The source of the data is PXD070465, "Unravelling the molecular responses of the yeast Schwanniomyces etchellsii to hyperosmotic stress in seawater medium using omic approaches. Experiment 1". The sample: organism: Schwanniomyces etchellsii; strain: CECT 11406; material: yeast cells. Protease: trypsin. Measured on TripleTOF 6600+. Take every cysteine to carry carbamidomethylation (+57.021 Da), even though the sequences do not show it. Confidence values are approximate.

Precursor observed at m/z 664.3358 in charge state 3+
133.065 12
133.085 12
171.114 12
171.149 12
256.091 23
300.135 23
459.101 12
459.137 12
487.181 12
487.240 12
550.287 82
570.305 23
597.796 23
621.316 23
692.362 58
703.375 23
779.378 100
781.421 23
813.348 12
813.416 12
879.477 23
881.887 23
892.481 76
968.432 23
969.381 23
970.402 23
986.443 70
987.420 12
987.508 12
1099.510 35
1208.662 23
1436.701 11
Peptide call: GQNTANPTAMILSAAMMLR (very likely, 90%)
Molecular formula: C82H143N25O26S3 | Cleavages seen: 7 of 18 | Stretches of unproven order: G1-N3, T4-N6, P7-M10, L12-S13, M16-R19
Marked peaks:
300.14 → b3
550.29 → y4
621.32 → y5
692.36 → y6
703.38 → y13++
892.48 → y8
968.43 → b10-H2O
986.44 → b10
1099.51 → b11